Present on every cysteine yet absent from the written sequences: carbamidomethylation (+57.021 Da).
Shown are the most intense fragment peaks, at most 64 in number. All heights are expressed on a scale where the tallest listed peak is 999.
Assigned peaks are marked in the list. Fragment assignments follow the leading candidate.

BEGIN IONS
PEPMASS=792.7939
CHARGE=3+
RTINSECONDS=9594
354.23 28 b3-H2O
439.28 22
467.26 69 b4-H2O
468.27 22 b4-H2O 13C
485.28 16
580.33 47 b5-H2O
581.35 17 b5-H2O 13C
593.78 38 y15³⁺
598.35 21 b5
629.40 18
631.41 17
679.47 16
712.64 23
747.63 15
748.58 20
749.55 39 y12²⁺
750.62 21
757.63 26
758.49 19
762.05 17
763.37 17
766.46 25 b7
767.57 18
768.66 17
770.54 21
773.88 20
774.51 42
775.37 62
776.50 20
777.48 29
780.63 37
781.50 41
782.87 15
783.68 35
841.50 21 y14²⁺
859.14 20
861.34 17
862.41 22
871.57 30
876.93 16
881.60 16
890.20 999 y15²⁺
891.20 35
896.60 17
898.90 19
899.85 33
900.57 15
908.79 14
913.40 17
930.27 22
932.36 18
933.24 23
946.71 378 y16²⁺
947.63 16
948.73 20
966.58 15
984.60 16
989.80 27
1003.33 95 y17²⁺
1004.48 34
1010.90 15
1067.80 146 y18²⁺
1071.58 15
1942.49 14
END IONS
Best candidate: EIEILPAIEYLLPLLNPNRR (prob. 0.90)
Theoretical neutral mass: 2375.3577 Da | Mass error: +0.9 ppm | Explained intensity: 64%

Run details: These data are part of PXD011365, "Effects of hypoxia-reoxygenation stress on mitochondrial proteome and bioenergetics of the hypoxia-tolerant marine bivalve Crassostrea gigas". The sample under study is from Magallana gigas. The sample: material: gill mitochondria; extract: phosphoprotein-enriched mitochondrial proteins. Protein cleavage by trypsin. The peptide ions were fragmented by CID. Fragment masses are of low resolution, good to about 0.5 m/z.